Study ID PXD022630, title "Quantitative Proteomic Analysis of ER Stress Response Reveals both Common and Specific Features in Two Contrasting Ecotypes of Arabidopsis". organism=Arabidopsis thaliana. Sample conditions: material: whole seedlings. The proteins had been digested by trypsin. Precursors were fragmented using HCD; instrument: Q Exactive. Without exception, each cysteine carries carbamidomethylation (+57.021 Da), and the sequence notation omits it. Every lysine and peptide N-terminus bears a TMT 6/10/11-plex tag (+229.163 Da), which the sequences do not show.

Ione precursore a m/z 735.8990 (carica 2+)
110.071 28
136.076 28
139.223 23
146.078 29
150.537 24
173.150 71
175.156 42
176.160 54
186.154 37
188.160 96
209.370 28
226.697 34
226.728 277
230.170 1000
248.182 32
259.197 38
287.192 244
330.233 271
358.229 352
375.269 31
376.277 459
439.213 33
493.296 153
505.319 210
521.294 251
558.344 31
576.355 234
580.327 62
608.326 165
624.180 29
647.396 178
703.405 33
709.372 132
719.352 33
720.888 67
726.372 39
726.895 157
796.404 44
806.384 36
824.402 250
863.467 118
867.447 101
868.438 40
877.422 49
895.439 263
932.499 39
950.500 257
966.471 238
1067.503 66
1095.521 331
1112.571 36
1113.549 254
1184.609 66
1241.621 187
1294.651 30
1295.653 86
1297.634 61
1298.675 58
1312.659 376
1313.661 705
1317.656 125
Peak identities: 376.277 = y1 | 505.319 = y2 | 576.355 = y3 | 647.396 = y4 | 863.467 = y6 | 950.500 = y7 | 1184.609 = y9 | 287.192 = b1 | 358.229 = b2 | 521.294 = b3 | 608.326 = b4 | 824.402 = b6 | 895.439 = b7 | 966.471 = b8 | 1095.521 = b9 | 558.344 = y3-H2O | 932.499 = y7-H2O | 719.352 = b5-H2O | 806.384 = b6-H2O | 877.422 = b7-H2O | 259.197 = a1 | 330.233 = a2 | 493.296 = a3 | 580.327 = a4 | 796.404 = a6 | 867.447 = a7 | 726.895 = precursor-H2O^2 | 136.076 = imm(Y) | 230.170 = tag ion | 868.438 = a7 iso1
Ranking:
1) GAYSESAAEK: 99%
PTMs: only the fixed ones
Monoisotopic mass: 1469.7768 Da
Mass error: +4.5 ppm
Explained intensity: 65%
Bond coverage: 8 of 9
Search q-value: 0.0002
Stretches of unproven order: E5-S6